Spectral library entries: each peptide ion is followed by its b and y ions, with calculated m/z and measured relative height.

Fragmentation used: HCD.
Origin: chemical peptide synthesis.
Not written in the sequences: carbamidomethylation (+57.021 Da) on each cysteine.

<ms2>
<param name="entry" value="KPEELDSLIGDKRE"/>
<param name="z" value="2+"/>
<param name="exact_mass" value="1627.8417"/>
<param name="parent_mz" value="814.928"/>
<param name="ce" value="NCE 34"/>
<mz>148.060 226.155 304.162 355.198 432.257 484.240 547.283 597.324 604.305 702.354 712.351 717.389 741.402 750.881 799.383 912.467 917.505 1025.551 1032.532 1145.616 1197.600 1274.659 1403.701 1500.754</mz>
<relInt>36 20 6 6 100 5 4 7 15 4 9 19 3 21 4 4 28 4 16 11 7 8 5 7</relInt>
<label>"y1" "b2" "y2" "b3" "y3" "b4" "y4" "b5" "y5" "y12++" "b6" "y6" "b13++" "y13++" "b7" "b8" "y8" "b9" "y9" "y10" "b11" "y11" "y12" "y13"</label>
</ms2>

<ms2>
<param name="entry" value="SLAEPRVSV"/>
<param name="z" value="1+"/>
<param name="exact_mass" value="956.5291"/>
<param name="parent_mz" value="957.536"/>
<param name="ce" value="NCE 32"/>
<mz>201.123 205.118 272.160 304.187 401.203 460.288 557.341 654.357 686.383 753.425 757.420 840.457 870.504</mz>
<relInt>4 1 5 1 3 1 100 10 1 2 1 3 1</relInt>
<label>"b2" "y2" "b3" "y3" "b4" "y4" "y5" "b6" "y6" "b7" "y7" "b8" "y8"</label>
</ms2>

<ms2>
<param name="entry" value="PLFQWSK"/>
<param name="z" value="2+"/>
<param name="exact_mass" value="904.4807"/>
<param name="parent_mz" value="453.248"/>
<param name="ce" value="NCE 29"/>
<mz>147.113 211.144 234.145 348.179 358.213 404.721 420.224 486.271 548.283 672.350 695.351 759.382 808.435</mz>
<relInt>16 35 14 1 5 1 39 7 14 2 100 2 61</relInt>
<label>"y1" "b2" "y2" "y5++" "b3" "y6++" "y3" "b4" "y4" "b5" "y5" "b6" "y6"</label>
</ms2>

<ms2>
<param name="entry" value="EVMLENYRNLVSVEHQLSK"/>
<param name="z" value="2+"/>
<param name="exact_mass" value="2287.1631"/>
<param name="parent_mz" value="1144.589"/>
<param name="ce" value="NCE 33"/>
<mz>229.118 234.145 347.229 360.159 473.243 475.287 612.346 741.389 840.457 843.950 907.449 927.489 971.478 1028.020 1030.533 1071.536 1262.620 1361.688 1448.720 1547.789 1676.831</mz>
<relInt>22 16 22 14 5 36 58 28 8 14 47 34 100 34 13 19 18 31 14 21 28</relInt>
<label>"b2" "y2" "y3" "b3" "b4" "y4" "y5" "y6" "y7" "y14++" "b15++" "y8" "b16++" "b17++" "y17++" "b18++" "b10" "b11" "b12" "b13" "b14"</label>
</ms2>

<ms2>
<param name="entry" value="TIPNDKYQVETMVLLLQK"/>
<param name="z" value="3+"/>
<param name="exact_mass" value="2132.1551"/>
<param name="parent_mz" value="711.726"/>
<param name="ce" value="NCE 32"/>
<mz>147.113 215.139 275.171 388.255 501.340 614.424 713.492 796.958 844.532 854.471 911.493 945.580 960.019 1074.623 1173.691 1301.750 1464.813</mz>
<relInt>55 77 28 37 35 43 44 11 20 10 17 42 100 39 21 17 18</relInt>
<label>"y1" "b2" "y2" "y3" "y4" "y5" "y6" "y13++" "y7" "y14++" "y15++" "y8" "y16++" "y9" "y10" "y11" "y12"</label>
</ms2>

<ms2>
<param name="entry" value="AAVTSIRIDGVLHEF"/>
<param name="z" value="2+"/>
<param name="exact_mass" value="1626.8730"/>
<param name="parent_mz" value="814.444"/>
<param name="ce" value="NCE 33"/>
<mz>143.081 166.086 242.150 343.198 432.188 492.777 545.272 667.383 699.415 701.362 731.904 743.407 927.526 984.547 1083.616 1196.700 1333.759 1386.738</mz>
<relInt>5 9 6 3 35 2 8 26 4 6 31 5 22 6 36 100 5 5</relInt>
<label>"b2" "y1" "b3" "b4" "y3" "b10++" "y4" "b13++" "b7" "y6" "b14++" "y13++" "b9" "b10" "b11" "b12" "b13" "y12"</label>
</ms2>

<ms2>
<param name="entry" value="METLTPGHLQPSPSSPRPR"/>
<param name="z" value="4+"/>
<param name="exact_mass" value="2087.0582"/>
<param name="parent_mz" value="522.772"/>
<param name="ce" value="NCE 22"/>
<mz>261.090 362.138 490.767 504.939 538.622 554.797 576.316 609.999 653.013 756.905 807.429</mz>
<relInt>19 5 6 29 31 1 18 100 24 6 4</relInt>
<label>"b2" "b3" "y9++" "y14+++" "y15+++" "y10++" "y16+++" "y17+++" "y18+++" "y14++" "y15++"</label>
</ms2>

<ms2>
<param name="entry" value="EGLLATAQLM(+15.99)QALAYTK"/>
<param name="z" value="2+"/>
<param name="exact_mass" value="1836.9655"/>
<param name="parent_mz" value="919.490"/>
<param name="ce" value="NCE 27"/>
<mz>147.113 187.071 248.160 300.155 411.224 413.239 482.261 484.277 585.324 595.345 627.332 656.361 666.382 677.855 713.374 769.916 784.420 794.441 897.504 941.476 1054.560 1172.598 1182.619 1243.635 1253.656 1354.703 1425.741 1427.756</mz>
<relInt>12 17 41 78 46 18 47 23 11 22 5 7 13 6 7 14 9 24 5 44 50 5 68 10 72 100 71 8</relInt>
<label>"y1" "b2" "y2" "b3" "y3" "b4" "y4" "b5" "b6" "y5" "y11++" "b7" "y6" "y12++" "y13++" "y14++" "b8" "y7" "b9" "y8" "y9" "b11" "y10" "b12" "y11" "y12" "y13" "b14"</label>
</ms2>

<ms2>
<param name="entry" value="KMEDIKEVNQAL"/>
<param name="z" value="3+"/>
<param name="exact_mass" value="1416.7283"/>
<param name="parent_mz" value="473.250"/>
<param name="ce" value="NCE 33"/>
<mz>132.102 203.139 260.143 309.152 389.185 437.721 445.241 487.255 504.212 544.276 579.804 608.306 617.296 643.824 874.434 973.502 1087.545</mz>
<relInt>100 22 6 3 9 11 3 24 30 24 1 12 31 2 4 4 1</relInt>
<label>"y1" "y2" "b2" "b5++" "b3" "b7++" "y4" "b8++" "b4" "b9++" "y10++" "b10++" "b5" "b11++" "b7" "b8" "b9"</label>
</ms2>

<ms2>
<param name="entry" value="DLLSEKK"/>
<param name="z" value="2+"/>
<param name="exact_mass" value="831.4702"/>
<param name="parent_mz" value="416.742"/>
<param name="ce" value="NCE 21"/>
<mz>147.113 229.118 275.208 302.687 342.202 359.229 404.250 491.282 558.277 604.366 717.451</mz>
<relInt>21 46 23 7 11 35 5 54 6 100 2</relInt>
<label>"y1" "b2" "y2" "y5++" "b3" "y6++" "y3" "y4" "b5" "y5" "y6"</label>
</ms2>

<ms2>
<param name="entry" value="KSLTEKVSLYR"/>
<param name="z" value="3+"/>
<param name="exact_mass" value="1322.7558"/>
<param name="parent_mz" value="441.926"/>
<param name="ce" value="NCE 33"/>
<mz>175.119 216.134 226.137 269.653 280.158 319.187 329.218 338.182 383.235 393.740 430.266 437.256 447.756 451.266 498.280 538.298 554.822 559.309 598.338 637.367 687.404 765.462 786.472 894.504 995.552 1108.636</mz>
<relInt>16 2 1 1 1 1 3 12 8 2 3 1 2 15 14 100 7 7 21 42 7 12 1 7 8 1</relInt>
<label>"y1" "b2" "y3++" "y4++" "b5++" "y5++" "b3" "y2" "y6++" "b7++" "b4" "b8++" "y7++" "y3" "y8++" "y4" "y9++" "b5" "y10++" "y5" "b6" "y6" "b7" "y7" "y8" "y9"</label>
</ms2>

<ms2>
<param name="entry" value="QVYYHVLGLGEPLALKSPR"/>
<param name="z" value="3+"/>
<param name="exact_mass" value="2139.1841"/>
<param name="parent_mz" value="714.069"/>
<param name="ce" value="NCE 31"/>
<mz>175.119 228.134 272.172 300.695 336.214 359.204 391.198 392.756 441.282 487.299 505.803 534.314 590.856 600.383 619.367 630.325 671.420 675.909 678.851 691.320 725.443 784.504 790.388 793.972 875.504 881.557 903.472 957.036 960.494 1010.599 1067.621 1073.578 1130.599 1180.705 1237.726 1259.642 1350.810 1449.879</mz>
<relInt>6 22 7 2 13 29 10 8 100 38 2 11 2 41 9 1 65 17 2 8 11 25 12 15 9 90 10 11 8 5 23 6 5 3 16 8 10 2</relInt>
<label>"y1" "b2" "y2" "y5++" "y6++" "y3" "b3" "y7++" "y8++" "y4" "y9++" "y10++" "y11++" "y5" "y12++" "b11++" "y6" "y13++" "b12++" "b5" "y14++" "y7" "b6" "y15++" "y16++" "y8" "b7" "y17++" "b8" "y9" "y10" "b9" "b10" "y11" "y12" "b11" "y13" "y14"</label>
</ms2>